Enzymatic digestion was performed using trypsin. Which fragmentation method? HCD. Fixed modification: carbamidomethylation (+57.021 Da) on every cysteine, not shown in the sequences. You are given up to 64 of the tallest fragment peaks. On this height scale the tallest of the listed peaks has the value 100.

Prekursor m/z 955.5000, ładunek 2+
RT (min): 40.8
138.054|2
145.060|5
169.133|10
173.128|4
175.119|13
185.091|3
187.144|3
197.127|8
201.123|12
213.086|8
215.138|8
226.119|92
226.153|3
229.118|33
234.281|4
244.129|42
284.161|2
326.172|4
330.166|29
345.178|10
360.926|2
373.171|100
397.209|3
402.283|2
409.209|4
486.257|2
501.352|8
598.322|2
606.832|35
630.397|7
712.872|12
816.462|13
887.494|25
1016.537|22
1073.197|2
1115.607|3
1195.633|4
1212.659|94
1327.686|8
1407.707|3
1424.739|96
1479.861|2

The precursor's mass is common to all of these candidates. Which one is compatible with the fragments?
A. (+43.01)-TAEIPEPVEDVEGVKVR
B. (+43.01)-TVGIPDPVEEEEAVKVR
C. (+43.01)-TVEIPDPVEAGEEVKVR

C, which is (+43.01)-TVEIPDPVEAGEEVKVR. Matches among the b and y ions: 4 for A, 5 for B and 17 for C.

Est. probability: 99%
Fragment matches: 145.060 is b1, 169.133 is int PV-CO, 175.119 is y1, 185.091 is int PD-CO, 197.127 is int PV, 201.123 is int VE-CO, 213.086 is int PD, 226.119 is b2-H2O, 229.118 is int VE, 244.129 is b2, 326.172 is int IPD, 345.178 is a3, 373.171 is b3, 397.209 is int PVEA, 402.283 is y3, 409.209 is int PDPV, 486.257 is b4, 501.352 is y4, 598.322 is y11-NH3++, 606.832 is y11++, 630.397 is y5, 712.872 is y13++, 816.462 is y7, 887.494 is y8, 1016.537 is y9, 1115.607 is y10, 1195.633 is y11-NH3, 1212.659 is y11, 1327.686 is y12, 1407.707 is y13-NH3, 1424.739 is y13